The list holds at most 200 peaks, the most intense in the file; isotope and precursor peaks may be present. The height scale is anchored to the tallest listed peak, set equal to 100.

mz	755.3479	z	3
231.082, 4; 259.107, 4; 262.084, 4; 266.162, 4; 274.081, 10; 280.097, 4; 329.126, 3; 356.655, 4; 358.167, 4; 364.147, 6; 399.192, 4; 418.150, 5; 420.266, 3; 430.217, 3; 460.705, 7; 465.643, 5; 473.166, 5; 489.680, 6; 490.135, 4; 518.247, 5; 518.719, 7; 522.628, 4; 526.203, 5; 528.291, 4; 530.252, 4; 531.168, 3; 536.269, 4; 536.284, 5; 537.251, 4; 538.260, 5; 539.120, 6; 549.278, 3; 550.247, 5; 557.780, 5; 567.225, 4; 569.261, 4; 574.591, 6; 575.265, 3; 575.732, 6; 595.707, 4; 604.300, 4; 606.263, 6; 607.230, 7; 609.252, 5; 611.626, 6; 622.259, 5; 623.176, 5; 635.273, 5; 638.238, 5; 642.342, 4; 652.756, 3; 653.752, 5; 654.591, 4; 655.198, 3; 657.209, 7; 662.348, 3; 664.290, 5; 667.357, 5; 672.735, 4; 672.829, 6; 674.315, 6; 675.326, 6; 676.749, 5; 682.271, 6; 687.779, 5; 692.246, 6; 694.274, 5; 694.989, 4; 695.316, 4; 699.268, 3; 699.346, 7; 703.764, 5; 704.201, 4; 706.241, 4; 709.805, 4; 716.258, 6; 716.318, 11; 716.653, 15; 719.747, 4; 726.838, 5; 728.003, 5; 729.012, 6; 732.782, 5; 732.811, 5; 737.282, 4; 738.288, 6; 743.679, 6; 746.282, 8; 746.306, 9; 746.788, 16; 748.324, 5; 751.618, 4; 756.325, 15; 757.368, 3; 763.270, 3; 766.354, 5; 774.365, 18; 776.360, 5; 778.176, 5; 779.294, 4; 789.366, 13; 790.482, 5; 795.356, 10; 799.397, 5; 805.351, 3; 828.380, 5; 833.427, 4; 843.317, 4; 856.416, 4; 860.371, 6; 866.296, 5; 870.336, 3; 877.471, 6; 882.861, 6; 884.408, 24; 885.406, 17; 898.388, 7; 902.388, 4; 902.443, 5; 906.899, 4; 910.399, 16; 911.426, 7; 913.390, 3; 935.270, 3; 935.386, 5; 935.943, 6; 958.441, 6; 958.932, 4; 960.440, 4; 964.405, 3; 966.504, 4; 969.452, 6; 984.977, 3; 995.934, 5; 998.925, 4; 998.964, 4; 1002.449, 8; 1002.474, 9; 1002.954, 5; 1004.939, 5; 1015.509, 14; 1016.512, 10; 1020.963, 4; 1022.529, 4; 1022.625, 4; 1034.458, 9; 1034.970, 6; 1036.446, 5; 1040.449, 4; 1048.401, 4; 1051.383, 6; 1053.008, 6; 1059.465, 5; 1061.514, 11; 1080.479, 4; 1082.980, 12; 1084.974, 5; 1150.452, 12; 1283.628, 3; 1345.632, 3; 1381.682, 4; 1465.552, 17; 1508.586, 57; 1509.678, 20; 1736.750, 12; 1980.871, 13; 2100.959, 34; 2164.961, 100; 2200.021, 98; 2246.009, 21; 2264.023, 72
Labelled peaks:
y2-H2O 266.162
y4-H2O 518.247
b5 528.291
y9-NH3²⁺ 549.278
y6 774.365
b7 789.366
y13²⁺ 795.356
y14-NH3²⁺ 860.371
y7-H2O 884.408
y7-H2O isotope 885.406
b8-H2O 902.388
y8 1015.509
y8 isotope 1016.512
y17²⁺ 1034.458
b18²⁺ 1059.465
y18²⁺ 1082.980
b10 1150.452
y14 1736.750
b17 1980.871
y18-CH4SO 2100.959
y18 2164.961
p 2264.023
Call: VPAIM(+15.99)M(+15.99)NMDDVLQTHHDHK, fairly confident
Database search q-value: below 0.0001 | Protein: Thyroxine-binding globulin (LOC116062600, A0A8D0AEU3) | Measured neutral mass: 2263.022 Da

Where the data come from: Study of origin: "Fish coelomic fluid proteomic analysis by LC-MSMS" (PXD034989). Proteolysis was carried out with trypsin. The data come from timsTOF Pro.